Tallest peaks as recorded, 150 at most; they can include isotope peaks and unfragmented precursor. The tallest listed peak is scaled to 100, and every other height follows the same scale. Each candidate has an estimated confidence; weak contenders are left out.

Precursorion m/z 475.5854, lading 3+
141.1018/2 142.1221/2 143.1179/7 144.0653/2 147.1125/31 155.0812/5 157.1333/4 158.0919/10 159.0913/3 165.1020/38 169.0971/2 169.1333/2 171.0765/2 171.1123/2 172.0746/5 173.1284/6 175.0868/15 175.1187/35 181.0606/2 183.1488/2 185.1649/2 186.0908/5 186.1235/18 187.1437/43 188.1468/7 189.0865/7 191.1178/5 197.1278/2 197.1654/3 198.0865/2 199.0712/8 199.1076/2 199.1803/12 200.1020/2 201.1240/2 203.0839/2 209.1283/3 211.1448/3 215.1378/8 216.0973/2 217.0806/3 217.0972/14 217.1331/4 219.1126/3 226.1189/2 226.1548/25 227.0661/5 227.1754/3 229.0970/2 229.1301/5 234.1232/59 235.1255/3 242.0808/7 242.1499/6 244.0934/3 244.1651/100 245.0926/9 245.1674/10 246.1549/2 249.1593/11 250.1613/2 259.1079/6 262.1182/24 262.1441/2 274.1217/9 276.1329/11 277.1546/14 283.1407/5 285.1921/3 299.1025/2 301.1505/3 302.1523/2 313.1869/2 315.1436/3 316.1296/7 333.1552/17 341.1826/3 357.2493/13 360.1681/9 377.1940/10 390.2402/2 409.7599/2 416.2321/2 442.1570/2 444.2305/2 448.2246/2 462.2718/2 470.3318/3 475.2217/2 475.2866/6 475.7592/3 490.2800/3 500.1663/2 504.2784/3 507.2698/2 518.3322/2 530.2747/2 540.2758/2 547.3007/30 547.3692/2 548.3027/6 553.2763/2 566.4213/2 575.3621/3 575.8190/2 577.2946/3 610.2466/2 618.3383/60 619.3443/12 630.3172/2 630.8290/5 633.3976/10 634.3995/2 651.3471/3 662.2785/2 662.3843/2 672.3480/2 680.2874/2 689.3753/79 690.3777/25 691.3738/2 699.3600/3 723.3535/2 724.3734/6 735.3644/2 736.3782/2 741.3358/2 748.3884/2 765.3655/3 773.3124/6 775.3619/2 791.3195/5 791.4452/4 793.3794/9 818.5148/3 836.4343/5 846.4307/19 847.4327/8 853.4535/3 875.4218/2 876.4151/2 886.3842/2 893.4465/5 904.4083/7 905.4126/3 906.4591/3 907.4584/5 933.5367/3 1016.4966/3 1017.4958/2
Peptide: FQDTDGKYLLPK [almost certain, 99%]
Modified residues: none | Chemical formula: C66H101N15O20 | Calculated mass: 1423.7347 Da | Bond coverage: 8 of 11
What each peak is:
147.1125,y1
226.1548,y2-18
244.1651,y2
245.1674,y2 13C
259.1079,b2-17
276.1329,b2
357.2493,y3
409.7599,y7(2+)
470.3318,y4
630.8290,y11-17(2+)
633.3976,y5
634.3995,y5 13C
818.5148,y7
933.5367,y8
Another precursor seems to contribute: NFAAGIMAR [z=2] - y1 175.1187, y2 246.1549, b2 262.1182, b3 333.1552, y3 377.1940, y4 490.2800, y5 547.3007, y6 618.3383, y7 689.3753

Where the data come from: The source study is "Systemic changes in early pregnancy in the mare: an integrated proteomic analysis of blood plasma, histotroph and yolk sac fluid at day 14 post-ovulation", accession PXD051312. Sampled organism(s): Equus caballus. Digest: trypsin. For these spectra the fragmentation method was HCD.